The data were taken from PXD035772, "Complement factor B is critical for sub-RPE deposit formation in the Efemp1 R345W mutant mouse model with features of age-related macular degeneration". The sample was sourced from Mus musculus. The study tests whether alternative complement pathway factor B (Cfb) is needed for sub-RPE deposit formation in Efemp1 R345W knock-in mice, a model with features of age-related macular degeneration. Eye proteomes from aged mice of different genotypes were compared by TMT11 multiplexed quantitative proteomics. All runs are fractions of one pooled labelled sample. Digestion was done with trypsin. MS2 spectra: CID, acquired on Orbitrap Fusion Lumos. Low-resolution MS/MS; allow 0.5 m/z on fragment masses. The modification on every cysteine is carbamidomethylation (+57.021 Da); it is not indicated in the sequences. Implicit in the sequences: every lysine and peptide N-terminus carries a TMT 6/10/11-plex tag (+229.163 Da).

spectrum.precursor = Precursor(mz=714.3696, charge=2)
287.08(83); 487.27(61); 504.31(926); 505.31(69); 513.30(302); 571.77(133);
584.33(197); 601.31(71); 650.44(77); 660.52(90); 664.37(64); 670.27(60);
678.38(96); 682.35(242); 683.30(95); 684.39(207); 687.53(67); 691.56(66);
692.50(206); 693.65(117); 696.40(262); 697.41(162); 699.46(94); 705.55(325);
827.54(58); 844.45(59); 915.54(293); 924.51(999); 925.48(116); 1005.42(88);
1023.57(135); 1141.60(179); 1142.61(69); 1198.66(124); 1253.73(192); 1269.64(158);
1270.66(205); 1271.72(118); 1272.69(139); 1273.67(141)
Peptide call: GPEAQPDVTER
ID confidence: firm
Theoretical neutral mass: 1426.7255 Da | Precursor error: -0.6 ppm | Matched intensity: 64% | Protein: Pericentrin (Pcnt, P48725) | Protein positions: 1412-1422 | Species: Mus musculus
Assignments: 924.51 is b7; 504.31 is y4; 705.55 is p-H2O(2+); 513.30 is b3; 915.54 is y8; 684.39 is a5; 584.33 is b4; 1253.73 is b10; 1141.60 is y10; 1023.57 is b8; 571.77 is y10(2+); 925.48 is b7 iso1; 699.46 is y6-NH3; 287.08 is b1 or y2-NH3; 601.31 is y5-H2O; 1142.61 is y10 iso1; 505.31 is y4 iso1; 487.27 is y4-NH3; 844.45 is y7; 827.54 is y7-NH3